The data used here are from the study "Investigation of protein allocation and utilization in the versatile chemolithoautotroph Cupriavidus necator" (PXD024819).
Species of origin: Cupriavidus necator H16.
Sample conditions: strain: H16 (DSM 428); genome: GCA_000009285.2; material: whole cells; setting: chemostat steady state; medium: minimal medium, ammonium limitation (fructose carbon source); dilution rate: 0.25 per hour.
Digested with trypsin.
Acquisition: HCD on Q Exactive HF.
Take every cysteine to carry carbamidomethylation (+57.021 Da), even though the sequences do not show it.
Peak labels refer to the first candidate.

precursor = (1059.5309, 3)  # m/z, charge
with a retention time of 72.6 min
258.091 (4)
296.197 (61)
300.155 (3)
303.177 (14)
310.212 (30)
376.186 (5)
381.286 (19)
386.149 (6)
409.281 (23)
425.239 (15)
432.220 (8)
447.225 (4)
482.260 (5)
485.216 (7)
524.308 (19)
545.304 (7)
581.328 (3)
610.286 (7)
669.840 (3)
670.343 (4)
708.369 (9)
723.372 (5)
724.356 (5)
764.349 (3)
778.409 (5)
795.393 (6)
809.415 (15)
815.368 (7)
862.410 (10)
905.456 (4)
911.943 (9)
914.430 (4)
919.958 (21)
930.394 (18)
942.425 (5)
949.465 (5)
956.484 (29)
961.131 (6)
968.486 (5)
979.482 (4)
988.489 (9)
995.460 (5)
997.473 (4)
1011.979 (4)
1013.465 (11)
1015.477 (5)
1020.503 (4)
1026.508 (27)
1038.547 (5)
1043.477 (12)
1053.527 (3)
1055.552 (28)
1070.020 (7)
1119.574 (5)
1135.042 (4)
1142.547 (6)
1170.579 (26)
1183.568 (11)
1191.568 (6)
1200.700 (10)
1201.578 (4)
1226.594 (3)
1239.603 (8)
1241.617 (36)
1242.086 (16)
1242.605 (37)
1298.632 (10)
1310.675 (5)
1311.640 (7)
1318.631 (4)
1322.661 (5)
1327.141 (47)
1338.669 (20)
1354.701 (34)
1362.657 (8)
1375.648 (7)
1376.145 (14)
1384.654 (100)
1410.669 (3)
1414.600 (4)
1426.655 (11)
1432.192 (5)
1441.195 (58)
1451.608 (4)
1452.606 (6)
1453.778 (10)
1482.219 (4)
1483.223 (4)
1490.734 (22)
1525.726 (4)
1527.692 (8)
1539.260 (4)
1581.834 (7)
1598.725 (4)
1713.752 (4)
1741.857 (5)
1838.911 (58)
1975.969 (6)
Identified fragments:
303.177 → y2 +QR
432.220 → y3 +E
545.304 → y4 +I
708.369 → y5 +Y
809.415 → y6 +T
956.484 → y7 +F
1055.552 → y8 +V
1170.579 → y9 +D
1241.617 → y10 +A
1354.701 → y11 +L
1453.778 → y12 +V
1581.834 → y13 +Q
1741.857 → y14 +C
1838.911 → y15 +P
919.958 → y15(2+)
1975.969 → y16 +H
988.489 → y16(2+)
1070.020 → y17(2+) +Y
1191.568 → y19(2+) +NE
1242.086 → y20(2+) +T
1298.632 → y21(2+) +L
1327.141 → y22(2+) +G
1384.654 → y23(2+) +N[+0.9840]
1441.195 → y24(2+) +I
961.131 → y24(3+)
1490.734 → y25(2+) +V
1539.260 → y26(2+) +P
1026.508 → y26(3+)
296.197 → b3 +VPV
409.281 → b4 +I
524.308 → b5 +N[+0.9840]
581.328 → b6 +G
1038.547 → b10
1338.669 → b12 +YH
669.840 → b12(2+)
862.410 → b15(2+) +PCQ
911.943 → b16(2+) +V
968.486 → b17(2+) +L
979.482 → y16-H2O(2+)
1318.631 → y22-NH3(2+)
1375.648 → y23-H2O(2+)
1376.145 → y23-NH3(2+)
1432.192 → y24-H2O(2+)
1482.219 → y25-NH3(2+)
1226.594 → b22-NH3(2+)
381.286 → a4
1310.675 → a12
1053.527 → precursor-H2O(3+)
258.091 → internal-PC
300.155 → internal-LAD
310.212 → internal-PVI
386.149 → internal-PCQ
425.239 → internal-PVIN[+0.9840]
482.260 → internal-PVIN[+0.9840]G
485.216 → internal-PCQV
670.343 → b12(2+) M+1
Match: VPVIN[+0.9840]GLTNEYHPCQVLADVFTYIEQR, 99%
Mods: deamidation on N5
Chemical formula: C143H218N36O44S
Calculated mass: 3175.5648 Da
Precursor error: +1.9 ppm
Intensity explained: 76%
Species: Cupriavidus necator
Precursor neutral mass: 3175.571 Da
Stretches of unproven order: N9-E10, Q26-R27